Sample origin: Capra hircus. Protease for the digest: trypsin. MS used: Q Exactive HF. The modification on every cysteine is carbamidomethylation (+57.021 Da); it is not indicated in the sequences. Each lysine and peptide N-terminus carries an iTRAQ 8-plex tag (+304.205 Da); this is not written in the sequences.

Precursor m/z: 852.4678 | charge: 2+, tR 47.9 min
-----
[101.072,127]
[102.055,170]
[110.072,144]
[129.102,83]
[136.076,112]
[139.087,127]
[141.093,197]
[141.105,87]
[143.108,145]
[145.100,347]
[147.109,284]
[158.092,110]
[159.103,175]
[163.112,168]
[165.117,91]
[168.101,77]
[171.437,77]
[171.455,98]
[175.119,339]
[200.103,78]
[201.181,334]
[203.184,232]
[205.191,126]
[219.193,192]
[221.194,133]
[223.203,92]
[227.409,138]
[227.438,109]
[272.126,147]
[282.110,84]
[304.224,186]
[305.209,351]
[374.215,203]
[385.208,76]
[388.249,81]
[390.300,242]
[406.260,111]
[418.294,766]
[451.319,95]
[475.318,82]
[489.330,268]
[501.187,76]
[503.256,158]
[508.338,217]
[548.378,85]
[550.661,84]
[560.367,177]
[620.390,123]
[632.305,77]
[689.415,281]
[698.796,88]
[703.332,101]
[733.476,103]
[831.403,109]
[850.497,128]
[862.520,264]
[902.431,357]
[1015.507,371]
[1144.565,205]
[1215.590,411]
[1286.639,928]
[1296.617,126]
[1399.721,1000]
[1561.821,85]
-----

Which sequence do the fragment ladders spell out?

Charge 2+ and m/z 852.4678 put the neutral mass of the precursor at 1702.921 Da.

y series from the C-terminal end, starting value H2O + H+ (19.018):
y1 175.119: +156.101 = R
y3 374.215: +199.096 = a gap consistent with A + Q
y4 503.256: +129.041 = E
y5 632.305: +129.049 = E
y6 703.332: +71.027 = A
y7 831.403: +128.071 = Q
y8 902.431: +71.028 = A
y9 1015.507: +113.076 = L/I
y10 1144.565: +129.058 = E
y11 1215.590: +71.025 = A
y12 1286.639: +71.049 = A
Delta (MH+ - last y): 417.29 = L/I with the terminal +304.21

b fragments, read from the N-terminus, starting with one proton (1.007):
b1 418.294: +417.287 = L/I with the terminal +304.21
b2 489.330: +71.036 = A
b3 560.367: +71.037 = A
b4 689.415: +129.048 = E

Combined: LAAELAQAEE[199.096]R. These steps give only the mass of each gap. L = Leu or Ile.

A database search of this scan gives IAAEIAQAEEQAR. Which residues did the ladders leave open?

199.096 Da is QA, whose residues add up to 199.096.
Peptide mass: 1702.916 Da (calculated).

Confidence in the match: 99%
Explained peaks: 175.119 [y1], 374.215 [y3], 503.256 [y4], 632.305 [y5], 703.332 [y6], 831.403 [y7], 902.431 [y8], 1015.507 [y9], 1144.565 [y10], 1215.590 [y11], 1286.639 [y12], 418.294 [b1], 489.330 [b2], 560.367 [b3], 689.415 [b4], 158.092 [y1-NH3], 390.300 [a1], 200.103 [AQ internal], 272.126 [AAE internal], 385.208 [AAEI internal], 101.072 [imm. Q], 102.055 [imm. E], 305.209 [cleaved tag]